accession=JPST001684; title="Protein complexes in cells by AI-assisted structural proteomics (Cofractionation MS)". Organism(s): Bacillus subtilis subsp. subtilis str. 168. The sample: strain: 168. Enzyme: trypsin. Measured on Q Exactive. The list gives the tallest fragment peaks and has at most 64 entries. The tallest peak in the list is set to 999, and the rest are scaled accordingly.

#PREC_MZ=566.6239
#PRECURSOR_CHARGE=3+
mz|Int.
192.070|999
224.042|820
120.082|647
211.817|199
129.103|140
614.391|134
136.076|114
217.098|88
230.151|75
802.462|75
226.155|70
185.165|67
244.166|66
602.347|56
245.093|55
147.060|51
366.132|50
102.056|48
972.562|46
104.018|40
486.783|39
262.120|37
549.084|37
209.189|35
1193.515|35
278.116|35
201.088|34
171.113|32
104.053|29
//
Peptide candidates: {"FNYDSVMQVPKIEK": "60%"}
Peak labels: 102.056 = imm. E, 104.053 = imm. M, 120.082 = imm. F, 129.103 = y1-H2O, 136.076 = imm. Y, 245.093 = b2-NH3, 262.120 = b2, 366.132 = YDS internal, 486.783 = y8++, 614.391 = y5, 972.562 = y8